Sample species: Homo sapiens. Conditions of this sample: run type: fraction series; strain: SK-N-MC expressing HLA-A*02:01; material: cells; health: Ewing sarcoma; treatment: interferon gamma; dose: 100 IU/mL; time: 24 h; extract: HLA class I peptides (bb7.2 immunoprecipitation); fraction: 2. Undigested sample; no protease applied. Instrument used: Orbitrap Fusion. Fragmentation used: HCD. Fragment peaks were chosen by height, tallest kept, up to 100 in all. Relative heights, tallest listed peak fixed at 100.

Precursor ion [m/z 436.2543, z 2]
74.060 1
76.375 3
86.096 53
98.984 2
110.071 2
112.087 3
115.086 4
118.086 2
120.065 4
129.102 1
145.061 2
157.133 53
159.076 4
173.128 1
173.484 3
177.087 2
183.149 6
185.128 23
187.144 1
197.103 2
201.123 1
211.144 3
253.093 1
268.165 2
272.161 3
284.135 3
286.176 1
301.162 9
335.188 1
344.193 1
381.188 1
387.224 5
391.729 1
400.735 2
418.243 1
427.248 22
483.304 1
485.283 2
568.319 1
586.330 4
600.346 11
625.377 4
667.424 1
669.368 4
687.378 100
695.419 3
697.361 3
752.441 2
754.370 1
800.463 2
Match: ALSGRPLGT (confidence 99%)
Monoisotopic mass: 870.4923 Da
Precursor mass error: +2.0 ppm
Explained intensity: 89%
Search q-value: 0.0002
Protein match: NADH dehydrogenase [ubiquinone] 1 beta subcomplex subunit 5, mitochondrial (NDUFB5, O43674)
Taxon: Homo sapiens
Observed mass: 870.494 Da
Order taken from the database: G4-R5, P6-L7
Peak assignments: 120.065 = y1+; 177.087 = y2+; 387.224 = y4+; 600.346 = y6+; 687.378 = y7+; 344.193 = y7++; 800.463 = y8+; 400.735 = y8++; 185.128 = b2+; 272.161 = b3+; 485.283 = b5+; 695.419 = b7+; 752.441 = b8+; 159.076 = y2-H2O+; 669.368 = y7-H2O+; 335.188 = y7-H2O++; 391.729 = y8-H2O++; 157.133 = a2+; 667.424 = a7+; 427.248 = prec-H2O++; 145.061 = int SG; 173.128 = int LS-CO; 183.149 = int PL-CO; 201.123 = int LS; 211.144 = int PL; 268.165 = int PLG; 301.162 = int SGR; 74.060 = immonium T; 86.096 = immonium L/I; 112.087 = immonium R-NH3